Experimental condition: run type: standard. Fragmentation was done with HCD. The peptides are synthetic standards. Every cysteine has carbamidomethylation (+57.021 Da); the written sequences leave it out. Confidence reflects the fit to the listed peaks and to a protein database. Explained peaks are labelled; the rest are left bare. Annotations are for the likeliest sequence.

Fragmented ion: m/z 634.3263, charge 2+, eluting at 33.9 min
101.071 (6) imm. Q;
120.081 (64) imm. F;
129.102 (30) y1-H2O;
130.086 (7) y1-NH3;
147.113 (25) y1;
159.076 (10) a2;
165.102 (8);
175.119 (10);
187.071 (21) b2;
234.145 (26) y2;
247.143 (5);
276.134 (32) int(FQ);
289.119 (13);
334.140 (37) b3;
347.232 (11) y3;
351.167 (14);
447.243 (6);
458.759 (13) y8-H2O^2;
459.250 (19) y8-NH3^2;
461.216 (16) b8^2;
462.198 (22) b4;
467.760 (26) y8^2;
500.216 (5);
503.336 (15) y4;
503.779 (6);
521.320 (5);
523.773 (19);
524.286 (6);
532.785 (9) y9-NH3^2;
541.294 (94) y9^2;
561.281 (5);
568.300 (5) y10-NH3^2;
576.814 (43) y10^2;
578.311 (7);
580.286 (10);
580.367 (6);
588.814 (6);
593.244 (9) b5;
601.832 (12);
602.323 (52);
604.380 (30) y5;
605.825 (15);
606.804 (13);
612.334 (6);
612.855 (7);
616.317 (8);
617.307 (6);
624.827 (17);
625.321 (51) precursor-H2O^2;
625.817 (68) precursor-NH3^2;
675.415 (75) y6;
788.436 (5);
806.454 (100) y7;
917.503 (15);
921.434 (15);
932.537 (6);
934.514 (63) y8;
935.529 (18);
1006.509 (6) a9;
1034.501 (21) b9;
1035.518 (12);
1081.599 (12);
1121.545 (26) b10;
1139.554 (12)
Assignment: DAFQMATRLSK [0.99]
Modifications: none | Mass error: -0.8 ppm | Intensity explained: 73% | Backbone bonds with an ion: 10 of 10 | Precursor neutral mass: 1266.638 Da | Order taken from the database: none